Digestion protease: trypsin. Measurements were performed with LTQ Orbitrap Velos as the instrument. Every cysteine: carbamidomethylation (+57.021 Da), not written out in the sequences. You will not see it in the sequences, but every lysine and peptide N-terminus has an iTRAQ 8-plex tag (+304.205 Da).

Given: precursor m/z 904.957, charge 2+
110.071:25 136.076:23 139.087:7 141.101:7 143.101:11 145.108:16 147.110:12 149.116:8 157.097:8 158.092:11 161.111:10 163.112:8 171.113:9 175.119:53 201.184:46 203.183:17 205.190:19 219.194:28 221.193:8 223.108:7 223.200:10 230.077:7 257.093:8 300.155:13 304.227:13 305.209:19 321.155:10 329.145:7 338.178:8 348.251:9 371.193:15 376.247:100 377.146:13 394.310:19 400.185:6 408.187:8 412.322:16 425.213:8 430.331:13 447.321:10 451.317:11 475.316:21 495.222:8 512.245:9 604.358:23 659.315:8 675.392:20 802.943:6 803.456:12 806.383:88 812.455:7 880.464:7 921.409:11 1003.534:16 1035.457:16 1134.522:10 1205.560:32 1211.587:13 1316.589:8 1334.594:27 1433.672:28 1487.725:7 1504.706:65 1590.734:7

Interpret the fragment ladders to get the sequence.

The precursor sits at m/z 904.957 with charge 2+, so the neutral mass is 1807.899 Da.

The y-ion series, read from the C-terminus, with a start of 19.018 (water plus a proton):
y1 175.119: +156.101 = R
y2 338.178: +163.059 = Y
y3 425.213: +87.035 = S
y4 512.245: +87.032 = S
y5 659.315: +147.070 = F
y6 806.383: +147.068 = F
y7 921.409: +115.026 = D
y8 1035.457: +114.048 = N
y9 1134.522: +99.065 = V
y10 1205.560: +71.038 = A
y11 1334.594: +129.034 = E
y12 1433.672: +99.078 = V
Step from the final y ion to the whole peptide (MH+): 375.23 = A with the terminal +304.21

We read the b series from the N-terminus, starting from a proton (1.007):
b1 376.247: +375.240 = A with the terminal +304.21
b2 475.316: +99.069 = V
b3 604.358: +129.042 = E
b4 675.392: +71.034 = A
b ion 1003.534: +328.142 = a stretch of undetermined residues

The matched peptide reads AVEAVNDFFSSYR and has a calculated mass of 1807.905 Da.

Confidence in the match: 0.99
What each peak is: Y immonium 136.076; y1-NH3 158.092; int. AV 171.113; y1 175.119; int. ND 230.077; int. VEA 300.155; y2-NH3 321.155; int. VND 329.145; y2 338.178; a1 348.251; b1 376.247; int. NDF 377.146; int. AVND 400.185; y3-NH3 408.187; y3 425.213; a2 447.321; b2 475.316; y4-NH3 495.222; y4 512.245; b3 604.358; y5 659.315; b4 675.392; y6 806.383; y7 921.409; b7 1003.534; y8 1035.457; y9 1134.522; y10 1205.560; y11-H2O 1316.589; y11 1334.594; y12 1433.672